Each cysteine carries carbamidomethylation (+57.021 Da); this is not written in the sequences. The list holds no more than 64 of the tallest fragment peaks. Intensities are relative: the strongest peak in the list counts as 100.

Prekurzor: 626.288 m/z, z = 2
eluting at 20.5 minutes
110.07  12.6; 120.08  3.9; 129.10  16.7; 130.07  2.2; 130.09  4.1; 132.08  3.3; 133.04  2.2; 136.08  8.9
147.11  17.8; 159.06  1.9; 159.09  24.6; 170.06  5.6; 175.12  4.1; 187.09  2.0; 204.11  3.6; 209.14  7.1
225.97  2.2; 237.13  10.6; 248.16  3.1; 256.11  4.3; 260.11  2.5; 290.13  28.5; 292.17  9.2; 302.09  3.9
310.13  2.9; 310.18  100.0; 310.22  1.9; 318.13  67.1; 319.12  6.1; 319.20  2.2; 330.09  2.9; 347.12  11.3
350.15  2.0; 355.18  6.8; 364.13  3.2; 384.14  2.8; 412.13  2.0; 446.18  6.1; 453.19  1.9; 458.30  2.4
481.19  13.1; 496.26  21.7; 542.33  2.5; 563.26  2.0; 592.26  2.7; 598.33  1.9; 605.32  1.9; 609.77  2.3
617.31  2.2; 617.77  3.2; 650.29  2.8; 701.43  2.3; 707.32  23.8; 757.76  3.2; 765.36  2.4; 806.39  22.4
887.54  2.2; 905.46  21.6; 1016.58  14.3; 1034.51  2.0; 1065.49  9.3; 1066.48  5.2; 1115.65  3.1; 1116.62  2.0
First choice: WCVVGSN[+0.9840]EATK (95%)
Modifications: deamidation on N7
Elemental formula: C53H82N14O19S
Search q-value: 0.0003
Residues the ladder does not order: S6-E8
Identified fragments: immonium W (159.09), y7 (707.32), y8 (806.39), y9 (905.46), y1 (147.11), y1-18 (129.10), b2 (347.12), y10 (1065.49), a2 (319.12), b3 (446.18), y1-17 (130.09), p-17^2 (617.77), y2 (248.16), y6 (650.29), y3 (319.20), immonium C(cam) (133.04)

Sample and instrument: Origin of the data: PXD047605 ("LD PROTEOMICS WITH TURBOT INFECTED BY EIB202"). Taxon: Scophthalmus maximus. Sample details: material: liver lipid droplets; time: 48 hours post-injection; treatment: PBS injection (control). The digestion used trypsin. Fragmentation by HCD; spectra measured on Q Exactive HF.